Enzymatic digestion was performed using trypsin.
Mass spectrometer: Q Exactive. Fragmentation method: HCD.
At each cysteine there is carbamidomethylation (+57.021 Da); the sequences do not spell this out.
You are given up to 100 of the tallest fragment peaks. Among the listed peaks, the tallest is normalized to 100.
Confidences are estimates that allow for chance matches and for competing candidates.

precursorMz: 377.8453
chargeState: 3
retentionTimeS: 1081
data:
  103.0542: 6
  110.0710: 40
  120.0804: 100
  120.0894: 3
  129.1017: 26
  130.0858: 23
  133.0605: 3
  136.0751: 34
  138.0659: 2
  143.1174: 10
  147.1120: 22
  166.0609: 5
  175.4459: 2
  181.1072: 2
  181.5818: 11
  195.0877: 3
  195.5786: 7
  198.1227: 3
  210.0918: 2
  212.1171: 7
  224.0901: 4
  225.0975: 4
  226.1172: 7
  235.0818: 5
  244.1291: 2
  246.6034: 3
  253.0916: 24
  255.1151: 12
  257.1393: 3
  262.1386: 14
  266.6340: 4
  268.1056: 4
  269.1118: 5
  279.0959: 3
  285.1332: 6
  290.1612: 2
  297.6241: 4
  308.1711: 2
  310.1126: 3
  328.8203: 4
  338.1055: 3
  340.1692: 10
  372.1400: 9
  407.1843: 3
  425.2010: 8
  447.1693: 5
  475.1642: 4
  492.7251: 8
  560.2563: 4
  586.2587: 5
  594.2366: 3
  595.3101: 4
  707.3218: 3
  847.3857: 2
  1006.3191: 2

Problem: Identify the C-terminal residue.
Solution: Lysine (K)

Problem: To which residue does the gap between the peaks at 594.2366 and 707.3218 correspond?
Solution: Difference 113.0852, in line with leucine or isoleucine (L/I) (residue mass 113.0841).

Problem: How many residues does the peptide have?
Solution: It has 9 residues.

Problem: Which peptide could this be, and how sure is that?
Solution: FHDHGLYDK
Probability correct: 0.99

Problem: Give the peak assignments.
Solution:
- immonium H, 110.0710
- immonium F, 120.0804
- y1-H2O, 129.1017
- y1-NH3, 130.0858
- immonium Y, 136.0751
- y1, 147.1120
- internal HG, 195.0877
- internal HD-CO, 225.0975
- y2-H2O, 244.1291
- internal HD, 253.0916
- a2, 257.1393
- y2, 262.1386
- b4++, 269.1118
- internal YD, 279.0959
- b2, 285.1332
- b5++, 297.6241
- internal HGL, 308.1711
- internal DHG, 310.1126
- y8+++, 328.8203
- y3-H2O, 407.1843
- y3, 425.2010
- internal HDHG, 447.1693
- y8++, 492.7251
- b5, 594.2366
- y5, 595.3101
- b6, 707.3218
- y7, 847.3857